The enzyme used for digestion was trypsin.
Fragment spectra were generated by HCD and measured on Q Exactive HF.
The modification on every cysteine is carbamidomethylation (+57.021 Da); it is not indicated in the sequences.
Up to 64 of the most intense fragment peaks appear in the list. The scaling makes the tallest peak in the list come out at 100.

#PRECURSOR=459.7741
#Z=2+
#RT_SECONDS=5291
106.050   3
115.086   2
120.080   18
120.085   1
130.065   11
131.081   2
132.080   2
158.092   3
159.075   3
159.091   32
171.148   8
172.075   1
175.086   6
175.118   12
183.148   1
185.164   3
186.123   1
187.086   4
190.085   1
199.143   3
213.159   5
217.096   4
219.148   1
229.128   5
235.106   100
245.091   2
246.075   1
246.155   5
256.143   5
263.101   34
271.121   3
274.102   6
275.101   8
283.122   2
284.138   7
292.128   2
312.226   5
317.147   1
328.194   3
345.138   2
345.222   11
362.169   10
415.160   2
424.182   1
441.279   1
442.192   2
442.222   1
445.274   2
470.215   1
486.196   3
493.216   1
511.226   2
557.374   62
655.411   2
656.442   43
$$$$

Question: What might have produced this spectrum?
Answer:
- DFVVLVAR 99%

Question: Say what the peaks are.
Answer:
m/z 235.106: a2
m/z 557.374: y5
m/z 656.442: y6
m/z 263.101: b2
m/z 120.080: imm(F)
m/z 175.118: y1
m/z 345.222: y3
m/z 362.169: b3
m/z 171.148: int VV-CO
m/z 229.128: y2-NH3
m/z 246.155: y2
m/z 312.226: int VVL
m/z 213.159: int VL
m/z 199.143: int VV
m/z 185.164: int VL-CO
m/z 328.194: y3-NH3
m/z 158.092: y1-NH3
m/z 245.091: b2-H2O
m/z 441.279: y4-NH3

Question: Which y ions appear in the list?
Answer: y1, y2, y3, y5 and y6.

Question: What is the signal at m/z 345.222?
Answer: The peak at m/z 345.222 comes from y3, that is, the last 3 residues (VAR), charge 1+.

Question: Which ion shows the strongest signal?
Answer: m/z 235.106 = a2; the first 2 residues (DF), charge 1+, minus CO.